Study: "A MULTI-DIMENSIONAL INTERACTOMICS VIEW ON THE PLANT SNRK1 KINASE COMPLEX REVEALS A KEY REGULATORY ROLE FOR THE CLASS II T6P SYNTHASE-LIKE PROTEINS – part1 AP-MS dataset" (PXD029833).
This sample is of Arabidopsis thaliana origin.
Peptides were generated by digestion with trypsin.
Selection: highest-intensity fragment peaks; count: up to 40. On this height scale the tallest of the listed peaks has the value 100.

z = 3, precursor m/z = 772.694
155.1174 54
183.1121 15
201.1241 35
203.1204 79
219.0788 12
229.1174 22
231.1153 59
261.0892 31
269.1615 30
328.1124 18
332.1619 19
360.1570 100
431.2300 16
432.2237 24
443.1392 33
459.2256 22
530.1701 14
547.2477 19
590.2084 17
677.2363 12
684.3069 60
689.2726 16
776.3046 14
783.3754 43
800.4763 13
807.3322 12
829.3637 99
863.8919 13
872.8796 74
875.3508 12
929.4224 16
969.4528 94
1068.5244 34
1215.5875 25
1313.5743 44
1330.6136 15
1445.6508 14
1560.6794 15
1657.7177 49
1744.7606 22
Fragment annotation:
- 360.1570: b3
- 829.3637: y13++
- 969.4528: y7
- 203.1204: a2
- 872.8796: y14++
- 684.3069: y5
- 231.1153: b2
- 1657.7177: y13
- 783.3754: y6
- 201.1241: internal IS
- 1068.5244: y8
- 443.1392: internal PDDD
- 261.0892: internal ME
- 269.1615: y2
- 1215.5875: y9
- 432.2237: y3
- 229.1174: internal EV
- 1744.7606: y14
- 459.2256: b4
- 547.2477: y4
- 332.1619: a3
- 328.1124: internal PDD
- 590.2084: internal PDDDF
- 431.2300: a4
- 929.4224: y15++
- 689.2726: internal PDDDFV
- 183.1121: internal IS-H2O
- 1330.6136: y10
- 1560.6794: y12
- 1445.6508: y11
Rank 1: VMEVISPDDDFVWVHDYHL
Match confidence: almost certain
Lower-ranked matches: -
Formula: C107H150N24O32S
Monoisotopic mass: 2315.0569 Da
Share of listed intensity explained: 85%
Bonds covered: 16 of 18
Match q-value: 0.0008
From protein: Alpha,alpha-trehalose-phosphate synthase [UDP-forming] 5 (TPS5, O23617)
Location: 191-209
Precursor neutral mass: 2315.060 Da
Cleavage: one end was not made by the enzyme
Residues whose order the peaks leave open: V1-M2, H18-L19